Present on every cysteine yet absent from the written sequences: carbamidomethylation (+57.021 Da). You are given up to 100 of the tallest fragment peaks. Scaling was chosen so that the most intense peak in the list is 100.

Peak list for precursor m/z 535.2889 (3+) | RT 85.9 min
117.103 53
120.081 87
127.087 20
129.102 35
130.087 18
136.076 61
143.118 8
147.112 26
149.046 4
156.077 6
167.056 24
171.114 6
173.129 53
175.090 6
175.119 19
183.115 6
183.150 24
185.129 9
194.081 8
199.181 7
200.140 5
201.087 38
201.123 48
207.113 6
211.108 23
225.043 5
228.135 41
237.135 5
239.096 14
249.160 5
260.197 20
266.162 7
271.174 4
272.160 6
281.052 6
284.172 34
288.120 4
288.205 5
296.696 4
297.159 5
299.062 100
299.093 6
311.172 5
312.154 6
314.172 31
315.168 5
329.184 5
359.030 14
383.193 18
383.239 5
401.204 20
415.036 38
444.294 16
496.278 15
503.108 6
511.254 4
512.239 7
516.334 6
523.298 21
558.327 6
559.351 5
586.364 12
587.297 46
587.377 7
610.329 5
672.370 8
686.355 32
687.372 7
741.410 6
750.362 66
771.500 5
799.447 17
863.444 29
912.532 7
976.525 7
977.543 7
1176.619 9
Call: VQSIAELLYGM[+15.9949]VHK (99%)
Calculated monoisotopic mass: 1602.8440 Da; Share of listed intensity explained: 40%; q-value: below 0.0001; Species: Paracoccus denitrificans; Precursor neutral mass: 1602.845 Da; Residues the ladder does not order: V1-Q2, A5-E6, G10-M11
Assignments: 750.362 [y6], 136.076 [Imm-Y], 587.297 [y5], 228.135 [b2], 129.102 [y1-18], 284.172 [y2], 314.172 [int(IAE)], 863.444 [y7], 147.112 [y1], 211.108 [b2-17], 523.298 [y5-64], 401.204 [int(SIAE)], 130.087 [y1-17], 799.447 [y7-64], 1176.619 [y10], 976.525 [y8], 912.532 [y8-64], 266.162 [y2-18], 272.160 [int(SIA)], 741.410 [b7], 315.168 [b3], 311.172 [int(QSI-18)], 383.239 [y3], 610.329 [b6-18], 329.184 [int(QSI)], 297.159 [b3-18], 200.140 [a2]

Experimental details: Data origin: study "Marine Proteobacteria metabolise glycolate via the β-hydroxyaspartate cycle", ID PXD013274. The sample was sourced from Paracoccus denitrificans PD1222. The peptides result from digestion with trypsin. The experiment used Q Exactive as its mass spectrometer.